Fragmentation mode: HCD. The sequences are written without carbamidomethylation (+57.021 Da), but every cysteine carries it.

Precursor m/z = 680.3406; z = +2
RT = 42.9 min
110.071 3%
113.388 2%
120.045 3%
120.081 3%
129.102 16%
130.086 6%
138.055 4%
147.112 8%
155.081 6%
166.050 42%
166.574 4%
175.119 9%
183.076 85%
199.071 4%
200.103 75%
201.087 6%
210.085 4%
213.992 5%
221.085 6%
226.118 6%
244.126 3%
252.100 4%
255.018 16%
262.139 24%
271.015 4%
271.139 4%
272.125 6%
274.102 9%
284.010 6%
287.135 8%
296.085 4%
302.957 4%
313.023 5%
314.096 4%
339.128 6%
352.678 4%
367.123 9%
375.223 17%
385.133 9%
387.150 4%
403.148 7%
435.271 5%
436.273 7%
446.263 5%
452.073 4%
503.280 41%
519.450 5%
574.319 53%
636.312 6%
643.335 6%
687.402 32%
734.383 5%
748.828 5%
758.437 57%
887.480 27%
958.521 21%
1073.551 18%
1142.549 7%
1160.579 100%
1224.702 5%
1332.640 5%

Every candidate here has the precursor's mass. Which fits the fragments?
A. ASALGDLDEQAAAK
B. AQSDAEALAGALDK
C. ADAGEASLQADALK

Choice B (AQSDAEALAGALDK). Tally of matched b and y ions: 2 for A, 14 for B and 3 for C.

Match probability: 99%
Ions assigned: 129.102 [y1-H2O+] | 130.086 [y1-NH3+] | 147.112 [y1+] | 183.076 [b2-NH3+] | 200.103 [b2+] | 201.087 [internal AE] | 244.126 [y2-H2O+] | 262.139 [y2+] | 272.125 [internal AEA] | 274.102 [internal SDA] | 287.135 [b3+] | 375.223 [y3+] | 385.133 [b4-NH3+] | 387.150 [internal DAEA] | 403.148 [internal SDAE] | 446.263 [y4+] | 503.280 [y5+] | 574.319 [y6+] | 636.312 [y13-NH3++] | 687.402 [y7+] | 758.437 [y8+] | 887.480 [y9+] | 958.521 [y10+] | 1073.551 [y11+] | 1160.579 [y12+]